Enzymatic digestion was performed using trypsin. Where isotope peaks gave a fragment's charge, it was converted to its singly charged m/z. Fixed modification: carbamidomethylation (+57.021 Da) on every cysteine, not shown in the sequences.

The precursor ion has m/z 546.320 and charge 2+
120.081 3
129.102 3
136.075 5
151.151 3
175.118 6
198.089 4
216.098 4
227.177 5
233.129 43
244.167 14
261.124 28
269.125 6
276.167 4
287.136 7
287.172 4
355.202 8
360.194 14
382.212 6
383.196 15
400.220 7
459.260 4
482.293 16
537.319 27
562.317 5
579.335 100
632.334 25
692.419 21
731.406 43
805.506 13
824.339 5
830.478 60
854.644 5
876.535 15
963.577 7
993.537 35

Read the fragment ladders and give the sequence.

The neutral mass of the precursor (m/z 546.320, 2+) is 1090.625 Da.

y series, reading in from the C-terminus, initial value water plus a proton (19.018):
y1 175.118: +156.100 = R
y? 482.293: +307.175 = an unresolved gap
y? 579.335: +97.042 = P
y? 692.419: +113.084 = L/I
y? 805.506: +113.087 = L/I
y? 876.535: +71.029 = A
y? 963.577: +87.042 = S
Subtract the last y ion from the whole peptide (MH+): 128.06 = Q

b ions in order from the N-terminus, measured from a proton (1.007):
b2 216.098: +215.091 = a gap that may be N + T, or Q + S (this step gives no order)
b3 287.136: +71.038 = A
b4 400.220: +113.084 = L/I

Combined: QSALLP[gap 307.175]R. These steps give only the mass of each gap. L is written for L/I.

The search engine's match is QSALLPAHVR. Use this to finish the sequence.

The gap of 307.175 is AHV, calculated 307.164.
The peptide's calculated mass is 1090.625 Da.

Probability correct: 99%
Peak identities:
175.118  y1
198.089  b2-H2O
216.098  b2
227.177  int(LL)
269.125  b3-H2O
287.136  b3
382.212  b4-H2O
383.196  b4-NH3
400.220  b4
459.260  b9 2+
482.293  y4
537.319  precursor-H2O 2+
562.317  y5-NH3
579.335  y5
692.419  y6
805.506  y7
876.535  y8
963.577  y9